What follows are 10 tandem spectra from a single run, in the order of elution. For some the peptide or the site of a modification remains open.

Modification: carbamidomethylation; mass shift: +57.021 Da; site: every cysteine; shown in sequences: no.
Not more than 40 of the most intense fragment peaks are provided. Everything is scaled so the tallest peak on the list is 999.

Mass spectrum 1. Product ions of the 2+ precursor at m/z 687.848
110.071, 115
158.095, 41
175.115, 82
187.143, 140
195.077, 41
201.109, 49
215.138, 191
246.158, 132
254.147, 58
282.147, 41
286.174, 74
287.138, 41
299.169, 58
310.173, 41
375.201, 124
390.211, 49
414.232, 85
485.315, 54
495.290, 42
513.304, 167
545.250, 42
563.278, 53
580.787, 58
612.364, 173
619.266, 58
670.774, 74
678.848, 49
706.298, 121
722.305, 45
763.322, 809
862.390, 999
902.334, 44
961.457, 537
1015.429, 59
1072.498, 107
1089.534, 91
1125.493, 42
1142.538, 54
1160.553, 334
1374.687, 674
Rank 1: TLAQVVGSEDEAR
Confidence in the match: 99%
Cleavages seen: 10 of 12 | Measured neutral mass: 1373.681 Da
Fragment ions: 158.095 is y1-17 | 175.115 is y1 | 187.143 is a2 | 215.138 is b2 | 246.158 is y2 | 286.174 is b3 | 299.169 is internal AQV | 375.201 is y3 | 414.232 is b4 | 495.290 is b5-18 | 513.304 is b5 | 580.787 is y11^2 | 612.364 is b6 | 619.266 is y5 | 678.848 is precursor-18^2 | 706.298 is y6 | 763.322 is y7 | 862.390 is y8 | 961.457 is y9 | 1072.498 is y10-17 | 1089.534 is y10 | 1142.538 is y11-18 | 1160.553 is y11 | 1374.687 is precursor

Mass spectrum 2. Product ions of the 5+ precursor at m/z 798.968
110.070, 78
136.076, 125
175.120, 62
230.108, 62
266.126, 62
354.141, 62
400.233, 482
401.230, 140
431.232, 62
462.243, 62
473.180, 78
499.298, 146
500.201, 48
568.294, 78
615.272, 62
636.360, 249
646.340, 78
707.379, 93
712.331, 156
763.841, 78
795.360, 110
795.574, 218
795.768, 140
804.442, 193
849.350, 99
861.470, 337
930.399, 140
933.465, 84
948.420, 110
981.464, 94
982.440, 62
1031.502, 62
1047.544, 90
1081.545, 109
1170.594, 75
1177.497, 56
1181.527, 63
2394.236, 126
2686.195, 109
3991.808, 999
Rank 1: ESHHQTEVTQKPVFDHQDSFSNDSEGYGPAHVPQR
Confidence in the match: 90%
Cleavages seen: 13 of 34 | Measured neutral mass: 3989.804 Da
Fragment ions: 110.070 is H immonium | 136.076 is Y immonium | 175.120 is y1 | 266.126 is internal HQ | 354.141 is b3 | 400.233 is y3 | 431.232 is y8^2 | 462.243 is internal HVPQ | 473.180 is b4-18 | 499.298 is y4 | 636.360 is y5 | 763.841 is y14^2 | 795.360 is precursor-18^5 | 795.574 is precursor-17^5 | 795.768 is precursor-17^5 iso1 | 804.442 is y7 | 849.350 is b7 | 861.470 is y8 | 930.399 is b8-18 | 948.420 is b8 | 981.464 is y26^3 | 1081.545 is y10 | 2686.195 is y24

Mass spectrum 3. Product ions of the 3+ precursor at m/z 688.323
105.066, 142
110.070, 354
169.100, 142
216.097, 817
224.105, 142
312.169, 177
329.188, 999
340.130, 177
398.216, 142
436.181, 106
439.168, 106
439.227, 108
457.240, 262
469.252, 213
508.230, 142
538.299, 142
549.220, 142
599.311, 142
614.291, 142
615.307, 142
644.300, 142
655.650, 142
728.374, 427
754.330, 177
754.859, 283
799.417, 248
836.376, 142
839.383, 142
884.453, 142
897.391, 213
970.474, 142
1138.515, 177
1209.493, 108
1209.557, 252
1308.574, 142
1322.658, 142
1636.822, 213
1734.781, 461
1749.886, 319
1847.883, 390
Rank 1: SQLGAVSLASDHASATAS[Phospho]PGR
Confidence in the match: 99%
Cleavages seen: 7 of 20 | Measured neutral mass: 2061.947 Da
Fragment ions: 110.070 is H immonium | 216.097 is b2 | 312.169 is y3-17 | 329.188 is b3 | 398.216 is y4-98 | 439.227 is b5-18 | 457.240 is b5 | 469.252 is y5-98 | 538.299 is b6-18 | 549.220 is y5-18 | 728.374 is y8-98 | 754.330 is y15^2 | 799.417 is y9-98 | 839.383 is y17^2 | 897.391 is y9 | 1138.515 is y12-98 | 1209.557 is y13-98 | 1322.658 is y14-98 | 1636.822 is b18-98 | 1734.781 is b18 | 1749.886 is y19-98 | 1847.883 is y19

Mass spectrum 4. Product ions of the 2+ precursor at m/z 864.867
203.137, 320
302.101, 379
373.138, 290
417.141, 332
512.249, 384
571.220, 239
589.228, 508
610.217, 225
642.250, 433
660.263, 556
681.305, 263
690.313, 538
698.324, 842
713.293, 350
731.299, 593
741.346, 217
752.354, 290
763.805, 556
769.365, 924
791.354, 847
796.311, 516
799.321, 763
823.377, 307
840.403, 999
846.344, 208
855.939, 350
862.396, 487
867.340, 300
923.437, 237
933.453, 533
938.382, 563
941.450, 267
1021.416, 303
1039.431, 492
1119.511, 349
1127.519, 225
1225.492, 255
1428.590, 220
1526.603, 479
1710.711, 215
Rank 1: VGS[Phospho]ATNWAATWDDAAI
Confidence in the match: 45%
Other possibilities: VGSAT[Phospho]NWAATWDDAAI (40%)
Too few site-determining ions to place the modification firmly.
Measured neutral mass: 1727.719 Da
Fragment ions for the leading candidate: 203.137 is y2 | 302.101 is internal DDA | 373.138 is internal DDAA | 417.141 is internal WDD | 512.249 is b6-98 | 610.217 is b6 | 690.313 is y6 | 698.324 is b7-98 | 769.365 is b8-98 | 791.354 is y7 | 796.311 is b7 | 840.403 is b9-98 | 862.396 is y8 | 867.340 is b8 | 938.382 is b9 | 941.450 is b10-98 | 1021.416 is b10-18 | 1039.431 is b10 | 1119.511 is y10 | 1127.519 is b11-98 | 1225.492 is b11 | 1428.590 is b14-98 | 1526.603 is b14

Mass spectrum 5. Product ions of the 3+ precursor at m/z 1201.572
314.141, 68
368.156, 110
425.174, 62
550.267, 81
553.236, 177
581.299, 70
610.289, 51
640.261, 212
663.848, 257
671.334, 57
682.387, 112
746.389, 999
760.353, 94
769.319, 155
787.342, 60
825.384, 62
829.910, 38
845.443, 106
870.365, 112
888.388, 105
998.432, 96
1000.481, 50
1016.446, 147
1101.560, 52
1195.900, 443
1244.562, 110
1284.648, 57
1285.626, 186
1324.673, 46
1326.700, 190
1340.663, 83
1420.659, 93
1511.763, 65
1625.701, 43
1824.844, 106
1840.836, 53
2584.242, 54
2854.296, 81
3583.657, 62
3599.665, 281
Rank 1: QQQGQSFTQPQQQQSQSFGQPQQQVPVEVM[Oxidation]R
Confidence in the match: 90%
Cleavages seen: 8 of 30 | Measured neutral mass: 3601.694 Da
Fragment ions: 368.156 is b3-17 | 425.174 is b4-17 | 550.267 is y4 | 553.236 is b5-17 | 640.261 is b6-17 | 663.848 is y11^2 | 682.387 is y6-64 | 746.389 is y6 | 787.342 is b7-17 | 829.910 is y14^2 | 845.443 is y7 | 888.388 is b8-17 | 1016.446 is b9-17 | 1101.560 is y9 | 1195.900 is precursor-17^3 | 1285.626 is y22^2 | 1326.700 is y11 | 1340.663 is y23-18^2 | 1511.763 is y13 | 1625.701 is b14-17 | 1840.836 is b16-17

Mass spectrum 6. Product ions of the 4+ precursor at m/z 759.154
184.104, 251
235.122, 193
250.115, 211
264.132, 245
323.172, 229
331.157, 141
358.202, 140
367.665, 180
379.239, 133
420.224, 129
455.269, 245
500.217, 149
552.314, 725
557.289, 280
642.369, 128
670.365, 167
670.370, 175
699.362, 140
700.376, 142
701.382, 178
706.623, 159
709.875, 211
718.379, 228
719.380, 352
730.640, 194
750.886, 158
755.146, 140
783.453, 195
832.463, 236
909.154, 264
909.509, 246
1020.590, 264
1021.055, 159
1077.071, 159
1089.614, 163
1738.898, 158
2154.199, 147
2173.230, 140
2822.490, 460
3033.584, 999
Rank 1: NPPPGAPHLIVTTPEIEGLRPKS[Phospho]PPPKN
Confidence in the match: 45%
Other possibilities: NPPPGAPHLIVTT[Phospho]PEIEGLRPKSPPPKN (35%); NPPPGAPHLIVT[Phospho]TPEIEGLRPKSPPPKN (10%)
Too few site-determining ions to place the modification firmly.
Measured neutral mass: 3032.587 Da
Fragment ions for the leading candidate: 323.172 is internal PPGA | 358.202 is y3 | 420.224 is internal PPPGA | 455.269 is y4 | 552.314 is y5 | 718.379 is y19^3 | 730.640 is y27^4 | 909.154 is y25^3 | 1077.071 is y19^2 | 1738.898 is y15 | 2822.490 is y26 | 3033.584 is precursor

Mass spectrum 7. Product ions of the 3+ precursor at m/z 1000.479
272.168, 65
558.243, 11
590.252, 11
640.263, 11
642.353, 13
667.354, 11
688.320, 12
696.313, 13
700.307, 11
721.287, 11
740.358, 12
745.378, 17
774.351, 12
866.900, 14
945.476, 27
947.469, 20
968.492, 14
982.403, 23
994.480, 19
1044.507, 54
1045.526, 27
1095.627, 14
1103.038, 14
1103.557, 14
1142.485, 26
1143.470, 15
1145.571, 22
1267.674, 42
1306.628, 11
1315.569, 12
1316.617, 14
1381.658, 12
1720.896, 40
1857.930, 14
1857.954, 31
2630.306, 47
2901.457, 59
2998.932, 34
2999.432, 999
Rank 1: LRESQTPLLGGDNPELHPSDFSGVT[Phospho]PR
Confidence in the match: 60%
Other possibilities: LRESQTPLLGGDNPELHPSDFS[Phospho]GVTPR (25%)
Too few site-determining ions to place the modification firmly.
Measured neutral mass: 2998.415 Da
Fragment ions for the leading candidate: 272.168 is y2 | 688.320 is y12-17^2 | 696.313 is y6 | 866.900 is y15^2 | 947.469 is y9-98 | 994.480 is precursor-18^3 | 1044.507 is y10-98 | 1045.526 is y20-98^2 | 1095.627 is b10 | 1142.485 is y10 | 1267.674 is b12 | 1720.896 is b16 | 1857.954 is b17 | 2630.306 is b25-98 | 2999.432 is precursor

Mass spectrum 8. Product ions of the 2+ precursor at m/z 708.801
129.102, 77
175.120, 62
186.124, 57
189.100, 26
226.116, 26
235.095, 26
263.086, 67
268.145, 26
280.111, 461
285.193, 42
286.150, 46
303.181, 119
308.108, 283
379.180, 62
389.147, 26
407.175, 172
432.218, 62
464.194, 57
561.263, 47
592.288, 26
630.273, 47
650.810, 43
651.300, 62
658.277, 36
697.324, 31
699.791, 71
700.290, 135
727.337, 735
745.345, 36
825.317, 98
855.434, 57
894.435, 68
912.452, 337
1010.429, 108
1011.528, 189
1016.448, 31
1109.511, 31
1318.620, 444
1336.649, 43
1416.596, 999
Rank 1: CFVGKPS[Phospho]EEQR
Confidence in the match: 99%
Cleavages seen: 8 of 10 | Measured neutral mass: 1415.587 Da
Fragment ions: 175.120 is y1 | 186.124 is internal GK | 280.111 is a2 | 285.193 is internal VGK | 286.150 is y2-17 | 303.181 is y2 | 308.108 is b2 | 379.180 is a3 | 407.175 is b3 | 432.218 is y3 | 464.194 is b4 | 561.263 is y4 | 592.288 is b5 | 630.273 is y5-98 | 699.791 is precursor-18^2 | 700.290 is precursor-17^2 | 727.337 is y6-98 | 825.317 is y6 | 855.434 is y7-98 | 912.452 is y8-98 | 1010.429 is y8 | 1011.528 is y9-98 | 1016.448 is b9-98 | 1109.511 is y9 | 1416.596 is precursor

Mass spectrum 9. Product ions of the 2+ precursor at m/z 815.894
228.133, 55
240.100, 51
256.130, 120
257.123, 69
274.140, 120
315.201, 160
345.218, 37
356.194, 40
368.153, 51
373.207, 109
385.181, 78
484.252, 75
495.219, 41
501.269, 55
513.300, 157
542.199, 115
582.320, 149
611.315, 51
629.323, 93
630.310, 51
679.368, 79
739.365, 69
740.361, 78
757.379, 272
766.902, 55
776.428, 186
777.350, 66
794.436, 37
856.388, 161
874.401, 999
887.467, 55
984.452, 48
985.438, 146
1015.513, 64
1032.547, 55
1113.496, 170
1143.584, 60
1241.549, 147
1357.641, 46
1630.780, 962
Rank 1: SSVVQQQPPS[Phospho]PTPAK
Confidence in the match: 95%
Cleavages seen: 8 of 14 | Measured neutral mass: 1629.773 Da
Fragment ions: 228.133 is internal VQ | 256.130 is b3-18 | 257.123 is internal QQ | 274.140 is b3 | 315.201 is y3 | 373.207 is b4 | 385.181 is internal QQQ | 484.252 is internal VQQQ | 501.269 is b5 | 513.300 is y5 | 582.320 is y6-98 | 611.315 is b6-18 | 629.323 is b6 | 679.368 is y7-98 | 739.365 is b7-18 | 740.361 is b7-17 | 757.379 is b7 | 766.902 is precursor-98^2 | 776.428 is y8-98 | 777.350 is y7 | 856.388 is y8-18 | 874.401 is y8 | 984.452 is y9-18 | 985.438 is y9-17 | 1032.547 is y10-98 | 1113.496 is y10-17 | 1241.549 is y11-17 | 1357.641 is y12 | 1630.780 is precursor

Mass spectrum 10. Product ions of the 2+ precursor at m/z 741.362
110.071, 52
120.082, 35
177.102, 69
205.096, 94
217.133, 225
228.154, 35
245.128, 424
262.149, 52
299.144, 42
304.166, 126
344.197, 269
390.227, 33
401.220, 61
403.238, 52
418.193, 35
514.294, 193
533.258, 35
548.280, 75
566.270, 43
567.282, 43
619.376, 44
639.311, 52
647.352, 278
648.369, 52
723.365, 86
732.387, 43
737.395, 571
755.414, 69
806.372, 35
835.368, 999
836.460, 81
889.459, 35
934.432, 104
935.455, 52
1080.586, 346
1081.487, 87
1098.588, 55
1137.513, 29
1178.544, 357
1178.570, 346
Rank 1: GFVPFVPGS[Phospho]PIER
Confidence in the match: 99%
Cleavages seen: 7 of 12 | Measured neutral mass: 1480.709 Da
Fragment ions: 120.082 is F immonium | 177.102 is a2 | 205.096 is b2 | 217.133 is internal PF-28 | 245.128 is internal PF | 304.166 is b3 | 344.197 is internal FVP | 401.220 is b4 | 418.193 is y7^2 | 514.294 is y4 | 548.280 is b5 | 639.311 is y11^2 | 647.352 is b6 | 737.395 is y7-98 | 835.368 is y7 | 836.460 is y8-98 | 934.432 is y8 | 1080.586 is b11-98 | 1081.487 is y9 | 1178.544 is y10 | 1178.570 is b11

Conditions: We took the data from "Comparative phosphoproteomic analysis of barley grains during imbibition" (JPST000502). The sample: organism: Hordeum vulgare; strain: Golden Promise; material: embryo; extract: phosphopeptide enrichment (HAMMOC, titania). Digestion enzyme: trypsin. Note that the instrument was TripleTOF 5600.